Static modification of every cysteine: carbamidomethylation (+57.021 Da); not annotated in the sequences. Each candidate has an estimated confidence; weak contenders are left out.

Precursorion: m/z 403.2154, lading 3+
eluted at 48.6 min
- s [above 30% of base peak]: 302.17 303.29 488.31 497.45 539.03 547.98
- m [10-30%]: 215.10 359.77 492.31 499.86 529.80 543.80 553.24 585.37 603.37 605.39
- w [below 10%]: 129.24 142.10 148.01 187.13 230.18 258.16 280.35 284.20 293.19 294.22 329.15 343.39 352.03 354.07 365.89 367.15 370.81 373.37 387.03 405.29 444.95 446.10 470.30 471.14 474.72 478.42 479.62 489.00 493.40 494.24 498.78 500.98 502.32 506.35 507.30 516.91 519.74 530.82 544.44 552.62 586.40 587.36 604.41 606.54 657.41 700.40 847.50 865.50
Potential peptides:
1) ITKFDPTTRE, 99%
Precursor error: -0.1 ppm
Share of listed intensity explained: 64%
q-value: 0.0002
From protein: Thiol-specific monooxygenase (fmo1, Q9HFE4)
Protein positions: 260-269
Species: Schizosaccharomyces pombe
Observed mass: 1206.624 Da
Order not fixed by the main ion series: T8-R9
Marked peaks: y1 at 148.01; b2 at 215.10; y5++ at 302.17; b5++ at 303.29; y6++ at 359.77; y3 at 405.29; y4-H2O or y8-H2O++ at 488.31; y8++ at 497.45; y4 at 506.35; y4 isotope at 507.30; y9-H2O++ at 539.03; y9++ at 547.98; y5-H2O at 585.37; y5-H2O isotope at 586.40; y5 at 603.37; y5 isotope at 604.41; b5 at 605.39; b5 isotope at 606.54; y7 at 865.50

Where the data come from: Sample source (organism): Schizosaccharomyces pombe OY26. Sample conditions: strain: oy26; material: whole cell lysate; extract: in-gel digest with GluC. Digestion: Glu-C. These are CID spectra acquired on LTQ Orbitrap Elite. Fragment tolerance: 0.5 m/z.